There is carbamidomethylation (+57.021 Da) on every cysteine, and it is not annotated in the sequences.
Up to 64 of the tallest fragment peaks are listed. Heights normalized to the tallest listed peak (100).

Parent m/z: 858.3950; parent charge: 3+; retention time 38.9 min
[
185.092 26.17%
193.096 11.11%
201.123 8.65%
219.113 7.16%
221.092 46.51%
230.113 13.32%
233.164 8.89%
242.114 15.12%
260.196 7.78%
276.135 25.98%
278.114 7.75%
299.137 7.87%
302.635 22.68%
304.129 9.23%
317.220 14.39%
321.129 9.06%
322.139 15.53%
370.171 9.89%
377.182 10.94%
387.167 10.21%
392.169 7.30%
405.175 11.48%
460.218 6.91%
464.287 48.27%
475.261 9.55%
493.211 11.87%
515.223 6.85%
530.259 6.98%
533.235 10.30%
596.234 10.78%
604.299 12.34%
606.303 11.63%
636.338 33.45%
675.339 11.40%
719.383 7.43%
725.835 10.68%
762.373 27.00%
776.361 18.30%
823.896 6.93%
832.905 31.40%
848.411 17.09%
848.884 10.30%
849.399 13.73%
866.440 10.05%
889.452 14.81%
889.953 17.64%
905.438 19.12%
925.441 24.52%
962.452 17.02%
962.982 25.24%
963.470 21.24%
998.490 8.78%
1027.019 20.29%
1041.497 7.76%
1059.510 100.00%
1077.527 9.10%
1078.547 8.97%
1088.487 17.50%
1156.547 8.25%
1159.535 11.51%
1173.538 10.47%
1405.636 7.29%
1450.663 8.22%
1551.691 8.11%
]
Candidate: none found
Observed mass: 2572.163 Da

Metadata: Organism(s): Echinococcus multilocularis. Recorded for this sample: material: metacestode vesicle tissue; method: nanoLC C18, Q Exactive, data-dependent label-free. The sample was digested using trypsin. Fragmentation used: HCD.